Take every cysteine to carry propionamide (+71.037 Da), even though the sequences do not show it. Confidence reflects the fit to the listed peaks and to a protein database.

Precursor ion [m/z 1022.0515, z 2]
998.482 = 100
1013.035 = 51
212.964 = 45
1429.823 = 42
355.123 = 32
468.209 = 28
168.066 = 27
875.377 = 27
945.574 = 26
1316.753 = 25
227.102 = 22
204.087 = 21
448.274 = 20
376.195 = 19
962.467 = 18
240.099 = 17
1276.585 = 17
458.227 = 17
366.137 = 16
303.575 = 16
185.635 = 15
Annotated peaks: 448.274 (y(4)), 945.574 (y(8)), 1316.753 (y(11) +EEL), 1429.823 (y(12) +L), 240.099 (b(2)-H2O), 355.123 (b(3)-H2O), 468.209 (b(4)-H2O), 1013.035 (parent-H2O++)
Match: EQDLQLEELKQQISTLK (0.90)
Modified residues: none
Formula: C88H151N23O32
Calculated mass: 2042.0895 Da
Precursor error: -0.5 ppm
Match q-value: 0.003
Protein: General vesicular transport factor p115 (USO1, P41541)
Taxon: Bos taurus
Order not fixed by the main ion series: E1-Q5, E7-L9, K10-I13, S14-K17

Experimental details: The sample under study is from Bos taurus. Sample details: strain: German Holstein; material: kidney cortex and medulla; medium: total mixed ration, 15% crude protein. Proteolysis: trypsin. These spectra were measured on Q Exactive HF.